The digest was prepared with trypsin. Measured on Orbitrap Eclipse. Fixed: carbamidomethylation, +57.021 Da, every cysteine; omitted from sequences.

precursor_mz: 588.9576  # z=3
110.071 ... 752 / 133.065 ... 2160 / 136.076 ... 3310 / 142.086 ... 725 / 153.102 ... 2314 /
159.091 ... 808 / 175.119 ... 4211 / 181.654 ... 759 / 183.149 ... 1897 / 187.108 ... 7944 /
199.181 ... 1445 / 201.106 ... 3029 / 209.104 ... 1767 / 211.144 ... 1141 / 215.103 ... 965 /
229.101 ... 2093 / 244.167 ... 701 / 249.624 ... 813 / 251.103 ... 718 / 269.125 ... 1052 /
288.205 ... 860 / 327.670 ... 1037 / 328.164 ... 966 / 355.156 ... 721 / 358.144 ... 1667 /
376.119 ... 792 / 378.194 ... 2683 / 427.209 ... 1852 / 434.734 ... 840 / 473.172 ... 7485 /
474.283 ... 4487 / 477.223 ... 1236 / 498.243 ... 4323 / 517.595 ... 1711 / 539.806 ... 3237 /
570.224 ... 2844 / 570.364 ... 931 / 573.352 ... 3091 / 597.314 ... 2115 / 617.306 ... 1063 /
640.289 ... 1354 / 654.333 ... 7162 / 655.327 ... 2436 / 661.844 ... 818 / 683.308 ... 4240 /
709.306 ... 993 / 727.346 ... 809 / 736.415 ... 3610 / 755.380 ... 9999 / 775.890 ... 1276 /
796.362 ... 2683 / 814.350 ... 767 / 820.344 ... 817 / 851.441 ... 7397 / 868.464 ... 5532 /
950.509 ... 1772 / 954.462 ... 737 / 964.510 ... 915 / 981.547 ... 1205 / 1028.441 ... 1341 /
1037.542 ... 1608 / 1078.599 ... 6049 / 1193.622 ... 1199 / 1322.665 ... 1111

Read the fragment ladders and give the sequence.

A neutral mass of 1763.851 Da follows from the precursor at m/z 588.9576 with charge 3+.

y-ion ladder, read starting at the C-terminus, from H2O plus a proton (19.018):
y1 175.119: +156.101 = R
y3 427.209: +252.090 = perhaps D + H (order unknown)
y4 498.243: +71.034 = A
y5 597.314: +99.071 = V
y6 654.333: +57.019 = G
y7 755.380: +101.047 = T
y8 868.464: +113.084 = L/I
y9 981.547: +113.083 = L/I
y10 1078.599: +97.052 = P
y11 1193.622: +115.023 = D
y12 1322.665: +129.043 = E
The gap from the last y ion to the whole peptide (MH+) is 442.19, which corresponds to a stretch of undetermined residues

Combined: (442.19 Da)EDPLLTGVA(252.090 Da)R. These steps give only the mass of each gap. L is written for L/I.

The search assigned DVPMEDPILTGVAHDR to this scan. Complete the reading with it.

DVPM accounts for the 442.19 gap (calc. 442.189).
HD accounts for the 252.090 gap (calc. 252.086).
Peptide mass: 1763.851 Da (calculated).

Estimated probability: 99%
Peak identities: immonium H (110.071) | y1+ (175.119) | PI-CO internal (183.149) | a2+ (187.108) | PM-CO internal (201.106) | AH internal (209.104) | PI internal (211.144) | b2+ (215.103) | PM internal (229.101) | y4++ (249.624) | y6++ (327.670) | PME internal (358.144) | MED internal (376.119) | y7++ (378.194) | y3+ (427.209) | y8++ (434.734) | PMED internal (473.172) | y4+ (498.243) | y14+++ (517.595) | y10++ (539.806) | PMEDP internal (570.224) | y5+ (597.314) | y6+ (654.333) | y12++ (661.844) | PMEDPI internal (683.308) | y7+ (755.380) | y14++ (775.890) | y8-NH3+ (851.441) | y8+ (868.464) | y9-NH3+ (964.510) | y9+ (981.547) | y10+ (1078.599) | y11+ (1193.622) | y12+ (1322.665)